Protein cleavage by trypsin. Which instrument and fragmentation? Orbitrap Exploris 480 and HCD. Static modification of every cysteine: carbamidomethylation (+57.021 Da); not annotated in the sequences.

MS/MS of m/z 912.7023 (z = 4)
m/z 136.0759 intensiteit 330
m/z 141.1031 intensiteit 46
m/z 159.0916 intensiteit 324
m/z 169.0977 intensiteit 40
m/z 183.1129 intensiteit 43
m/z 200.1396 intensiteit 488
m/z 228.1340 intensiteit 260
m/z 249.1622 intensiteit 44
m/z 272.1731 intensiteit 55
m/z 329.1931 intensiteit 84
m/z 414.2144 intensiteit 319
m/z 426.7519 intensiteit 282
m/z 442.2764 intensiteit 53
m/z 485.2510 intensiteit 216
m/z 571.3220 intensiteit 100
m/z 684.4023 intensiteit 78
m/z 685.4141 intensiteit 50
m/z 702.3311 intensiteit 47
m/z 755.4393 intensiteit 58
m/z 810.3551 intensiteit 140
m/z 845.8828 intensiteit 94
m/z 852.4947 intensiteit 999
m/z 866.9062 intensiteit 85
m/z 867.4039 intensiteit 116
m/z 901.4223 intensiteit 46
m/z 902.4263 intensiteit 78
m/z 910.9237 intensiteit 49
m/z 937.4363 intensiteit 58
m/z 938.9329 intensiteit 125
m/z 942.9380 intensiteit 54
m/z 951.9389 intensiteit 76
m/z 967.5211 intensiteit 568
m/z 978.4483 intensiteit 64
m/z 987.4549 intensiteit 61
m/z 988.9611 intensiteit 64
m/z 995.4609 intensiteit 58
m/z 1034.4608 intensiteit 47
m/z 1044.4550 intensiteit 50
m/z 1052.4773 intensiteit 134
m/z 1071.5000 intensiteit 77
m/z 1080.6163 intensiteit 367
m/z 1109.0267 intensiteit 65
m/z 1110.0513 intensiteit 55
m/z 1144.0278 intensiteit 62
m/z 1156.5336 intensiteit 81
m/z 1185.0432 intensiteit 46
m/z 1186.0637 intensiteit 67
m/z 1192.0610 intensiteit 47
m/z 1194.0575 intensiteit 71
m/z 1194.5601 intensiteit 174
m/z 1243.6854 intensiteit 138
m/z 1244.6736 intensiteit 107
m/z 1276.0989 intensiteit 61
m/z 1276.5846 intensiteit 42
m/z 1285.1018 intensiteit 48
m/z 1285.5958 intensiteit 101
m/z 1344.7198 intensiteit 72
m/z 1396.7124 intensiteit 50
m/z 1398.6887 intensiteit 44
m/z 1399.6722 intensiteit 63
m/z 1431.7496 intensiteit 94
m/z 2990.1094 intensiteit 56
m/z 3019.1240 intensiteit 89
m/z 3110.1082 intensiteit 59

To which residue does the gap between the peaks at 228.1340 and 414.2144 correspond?
The spacing of 186.0804 matches tryptophan (W), whose residue mass is 186.0793.

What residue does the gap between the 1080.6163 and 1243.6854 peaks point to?
Between the peaks lies a gap of 163.0691, matching tyrosine (Y), for which the residue mass is 163.0633.

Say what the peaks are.
mz,ion
272.17,y(2) +PR
329.19,y(3) +G
442.28,y(4) +L
571.32,y(5) +E
684.40,y(6) +L
755.44,y(7) +A
852.49,y(8) +P
426.75,y(8)++
967.52,y(9) +D
1080.62,y(10) +L
1243.69,y(11) +Y
1344.72,y(12) +T
1431.75,y(13) +S
228.13,b(2) +NL
414.21,b(3) +W
485.25,b(4) +A
1052.48,b(19)++
1109.03,b(20)++ +L
1144.03,b(21)-NH3++
1194.06,b(22)-H2O++
1194.56,b(22)-NH3++
1276.10,b(23)-NH3++
200.14,a(2)
141.10,int AP-CO
169.10,int AP
136.08,imm(Y)
159.09,imm(W)

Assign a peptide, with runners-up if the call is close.
NLWAPVADTHEGHITSDMQLSTYLDPALELGPR, probability 0.99

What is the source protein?
V-type proton ATPase subunit S1 (Atp6ap1, Q9R1Q9), residues 49 to 81.

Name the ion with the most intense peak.
For m/z 852.4947, the assignment is y(8): the last 8 residues (PALELGPR), charge 1+.

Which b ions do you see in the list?
b2, b3, b4, b19 and b20.